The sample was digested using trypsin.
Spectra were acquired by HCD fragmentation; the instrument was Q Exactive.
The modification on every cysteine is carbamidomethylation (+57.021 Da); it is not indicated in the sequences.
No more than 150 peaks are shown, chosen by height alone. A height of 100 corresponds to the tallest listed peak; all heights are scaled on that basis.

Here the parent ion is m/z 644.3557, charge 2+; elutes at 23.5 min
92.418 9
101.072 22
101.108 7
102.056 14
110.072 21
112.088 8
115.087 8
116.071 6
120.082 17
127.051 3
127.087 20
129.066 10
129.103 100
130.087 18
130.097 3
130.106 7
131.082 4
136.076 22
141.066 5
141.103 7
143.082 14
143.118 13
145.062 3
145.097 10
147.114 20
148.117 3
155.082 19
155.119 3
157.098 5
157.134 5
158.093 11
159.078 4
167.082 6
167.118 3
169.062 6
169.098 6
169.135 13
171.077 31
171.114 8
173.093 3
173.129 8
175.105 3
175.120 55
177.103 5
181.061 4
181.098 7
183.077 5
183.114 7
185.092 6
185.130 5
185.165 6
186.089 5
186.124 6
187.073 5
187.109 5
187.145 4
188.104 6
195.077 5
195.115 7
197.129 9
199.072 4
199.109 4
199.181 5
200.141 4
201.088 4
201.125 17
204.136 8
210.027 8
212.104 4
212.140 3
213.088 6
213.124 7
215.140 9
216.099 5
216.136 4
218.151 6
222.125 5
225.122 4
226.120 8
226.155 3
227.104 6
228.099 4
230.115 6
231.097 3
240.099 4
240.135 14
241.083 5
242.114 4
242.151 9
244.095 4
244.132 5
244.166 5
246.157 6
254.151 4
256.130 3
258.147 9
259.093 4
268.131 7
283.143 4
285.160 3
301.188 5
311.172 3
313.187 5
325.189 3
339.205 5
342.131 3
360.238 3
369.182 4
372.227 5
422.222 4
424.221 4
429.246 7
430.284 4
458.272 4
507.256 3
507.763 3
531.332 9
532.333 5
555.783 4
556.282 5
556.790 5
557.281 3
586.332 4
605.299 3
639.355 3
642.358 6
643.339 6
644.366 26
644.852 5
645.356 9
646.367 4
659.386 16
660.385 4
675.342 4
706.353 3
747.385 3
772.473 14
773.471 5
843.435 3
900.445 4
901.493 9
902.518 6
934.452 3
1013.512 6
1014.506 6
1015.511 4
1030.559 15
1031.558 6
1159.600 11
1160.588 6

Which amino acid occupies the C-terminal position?
Residue: arginine (R).

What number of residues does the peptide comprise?
Number of residues: 11.

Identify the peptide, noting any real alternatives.
- KEEELQTALAR (very strong, 99%)

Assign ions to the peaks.
y1: 175.120
imm. Q: 101.072
y6: 659.386
y9: 1030.559
b2-H2O: 240.135
imm. E: 102.056
y7: 772.473
y1-NH3: 158.093
y10: 1159.600
y5: 531.332
b2: 258.147
imm. R-NH3: 112.088
a1: 101.108
y2: 246.157
y9 isotope: 1031.558
y6-NH3: 642.358
y5 isotope: 532.333
y7 isotope: 773.471
y6 isotope: 660.385
y4: 430.284
b3-H2O: 369.182

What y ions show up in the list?
y1, y2, y4, y5, y6, y7, y9 and y10.

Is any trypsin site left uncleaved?
Count: 1. Location: after K1.

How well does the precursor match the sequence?
The error is +10.7 ppm, given a calculated m/z of 644.3488.